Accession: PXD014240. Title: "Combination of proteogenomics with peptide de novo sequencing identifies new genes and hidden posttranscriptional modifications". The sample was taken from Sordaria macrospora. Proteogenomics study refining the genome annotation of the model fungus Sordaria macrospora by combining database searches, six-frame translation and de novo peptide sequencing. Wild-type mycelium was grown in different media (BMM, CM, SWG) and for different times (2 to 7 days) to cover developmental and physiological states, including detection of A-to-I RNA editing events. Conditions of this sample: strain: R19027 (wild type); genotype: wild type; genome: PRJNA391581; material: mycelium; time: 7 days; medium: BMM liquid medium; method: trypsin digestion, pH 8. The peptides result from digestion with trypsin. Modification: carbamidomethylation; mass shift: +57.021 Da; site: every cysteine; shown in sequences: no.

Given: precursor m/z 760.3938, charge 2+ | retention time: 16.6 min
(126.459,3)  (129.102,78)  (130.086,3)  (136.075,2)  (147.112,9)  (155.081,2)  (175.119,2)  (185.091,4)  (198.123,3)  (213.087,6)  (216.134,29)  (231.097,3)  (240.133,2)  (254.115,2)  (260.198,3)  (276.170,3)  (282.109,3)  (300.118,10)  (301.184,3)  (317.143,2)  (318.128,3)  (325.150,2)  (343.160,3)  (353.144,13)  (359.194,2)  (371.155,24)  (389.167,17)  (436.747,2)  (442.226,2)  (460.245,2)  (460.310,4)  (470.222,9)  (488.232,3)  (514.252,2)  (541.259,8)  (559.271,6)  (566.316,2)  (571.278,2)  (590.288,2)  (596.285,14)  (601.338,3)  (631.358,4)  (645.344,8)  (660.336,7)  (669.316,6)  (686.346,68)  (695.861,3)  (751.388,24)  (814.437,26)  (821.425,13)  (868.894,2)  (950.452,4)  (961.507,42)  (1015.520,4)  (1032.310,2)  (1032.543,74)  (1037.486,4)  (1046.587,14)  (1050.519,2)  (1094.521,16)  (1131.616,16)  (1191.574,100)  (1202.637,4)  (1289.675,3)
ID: ETSAVAFKPSSNGPK
P(correct): 0.99
PTMs: none
Chemical formula: C66H106N18O23
Explained intensity: 64%
From protein: Uncharacterized protein (SMACR_08187, A0A8S8ZLK3)
Position in protein: 63-77
Taxon: Sordaria macrospora
Residues the ladder does not order: P9-N12, G13-P14
Annotated peaks:
(126.459,3) [n/a]  (129.102,78) [y1-H2O]  (130.086,3) [y1-NH3]  (136.075,2) [n/a]  (147.112,9) [y1]  (155.081,2) [internal GP]  (175.119,2) [n/a]  (185.091,4) [internal PS]  (198.123,3) [n/a]  (213.087,6) [b2-H2O]  (216.134,29) [n/a]  (231.097,3) [b2]  (240.133,2) [n/a]  (254.115,2) [n/a]  (260.198,3) [n/a]  (276.170,3) [internal FK]  (282.109,3) [n/a]  (300.118,10) [b3-H2O]  (301.184,3) [y3]  (317.143,2) [n/a]  (318.128,3) [b3]  (325.150,2) [n/a]  (343.160,3) [n/a]  (353.144,13) [n/a]  (359.194,2) [internal TSAV]  (371.155,24) [b4-H2O]  (389.167,17) [b4]  (436.747,2) [n/a]  (442.226,2) [n/a]  (460.245,2) [n/a]  (460.310,4) [n/a]  (470.222,9) [b5-H2O]  (488.232,3) [b5]  (514.252,2) [n/a]  (541.259,8) [b6-H2O]  (559.271,6) [b6]  (566.316,2) [y11 2+]  (571.278,2) [y6-H2O]  (590.288,2) [n/a]  (596.285,14) [n/a]  (601.338,3) [n/a]  (631.358,4) [n/a]  (645.344,8) [y13 2+]  (660.336,7) [n/a]  (669.316,6) [y7-NH3]  (686.346,68) [y7]  (695.861,3) [y14 2+]  (751.388,24) [prec-H2O 2+]  (814.437,26) [y8]  (821.425,13) [n/a]  (868.894,2) [n/a]  (950.452,4) [n/a]  (961.507,42) [y9]  (1015.520,4) [y10-NH3]  (1032.310,2) [n/a]  (1032.543,74) [y10]  (1037.486,4) [n/a]  (1046.587,14) [n/a]  (1050.519,2) [n/a]  (1094.521,16) [n/a]  (1131.616,16) [y11]  (1191.574,100) [n/a]  (1202.637,4) [y12]  (1289.675,3) [y13]